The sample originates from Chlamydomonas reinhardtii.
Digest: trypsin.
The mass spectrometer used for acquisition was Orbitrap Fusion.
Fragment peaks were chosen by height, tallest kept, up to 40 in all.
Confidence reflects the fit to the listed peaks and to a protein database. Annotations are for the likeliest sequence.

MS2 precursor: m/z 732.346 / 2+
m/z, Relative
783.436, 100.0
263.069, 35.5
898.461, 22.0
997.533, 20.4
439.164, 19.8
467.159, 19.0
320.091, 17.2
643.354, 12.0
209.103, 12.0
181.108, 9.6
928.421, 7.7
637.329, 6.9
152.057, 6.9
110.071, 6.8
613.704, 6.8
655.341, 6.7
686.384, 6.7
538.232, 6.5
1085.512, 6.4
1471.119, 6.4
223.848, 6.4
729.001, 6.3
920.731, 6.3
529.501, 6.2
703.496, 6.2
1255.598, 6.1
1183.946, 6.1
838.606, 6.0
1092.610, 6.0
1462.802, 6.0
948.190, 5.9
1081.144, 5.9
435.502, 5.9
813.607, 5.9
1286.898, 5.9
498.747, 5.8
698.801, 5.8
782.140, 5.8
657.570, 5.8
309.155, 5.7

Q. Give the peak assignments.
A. b2 at 263.069 | int(PPN) at 309.155 | b3 at 320.091 | a4 at 439.164 | b4 at 467.159 | int(PPNTNL) at 637.329 | y6 at 686.384 | y7 at 783.436 | y8 at 898.461 | y9 at 997.533

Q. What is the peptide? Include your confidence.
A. M[Oxidation]DGFVDPPNTNLK
Conf.: firm
Also possible: nothing close

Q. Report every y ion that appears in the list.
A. y6, y7, y8 and y9.

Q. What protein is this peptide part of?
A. Uncharacterized protein (CHLRE_12g510000v5, A0A2K3D2N5), residues 150 to 162.

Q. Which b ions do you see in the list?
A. b2, b3 and b4.